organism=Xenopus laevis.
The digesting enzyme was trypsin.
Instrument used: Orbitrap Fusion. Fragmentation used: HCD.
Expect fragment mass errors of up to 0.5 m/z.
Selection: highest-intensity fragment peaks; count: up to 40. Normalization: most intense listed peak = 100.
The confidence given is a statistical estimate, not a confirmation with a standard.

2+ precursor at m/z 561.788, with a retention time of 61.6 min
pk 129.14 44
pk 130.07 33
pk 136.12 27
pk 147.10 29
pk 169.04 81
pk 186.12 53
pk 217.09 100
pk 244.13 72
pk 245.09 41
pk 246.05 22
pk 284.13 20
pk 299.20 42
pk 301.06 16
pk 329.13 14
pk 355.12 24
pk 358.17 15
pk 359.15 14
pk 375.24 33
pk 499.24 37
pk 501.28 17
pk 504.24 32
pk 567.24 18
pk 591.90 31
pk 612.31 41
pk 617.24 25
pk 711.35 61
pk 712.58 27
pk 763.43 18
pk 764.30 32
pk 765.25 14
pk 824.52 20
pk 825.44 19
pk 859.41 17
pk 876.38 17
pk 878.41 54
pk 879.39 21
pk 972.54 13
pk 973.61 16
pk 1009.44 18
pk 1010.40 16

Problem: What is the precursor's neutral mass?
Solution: 1121.561 Da, calculated as (m/z − 1.00728) × 2.

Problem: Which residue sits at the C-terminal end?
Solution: It is lysine (K).

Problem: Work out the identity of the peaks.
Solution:
147.10: y1
244.13: y2
504.24: y4
617.24: y5
764.30: y6
878.41: y7
1009.44: y8
359.15: b3
879.39: b7
129.14: y1-H2O
355.12: y3-H2O
217.09: a2
765.25: y6 M+1

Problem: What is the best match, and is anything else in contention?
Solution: IMNFLMEPK [0.99]

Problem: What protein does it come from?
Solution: Protein DEK (dek.L, Q2KHP5), residues 188 to 196 (other genes whose proteins hold it: 1).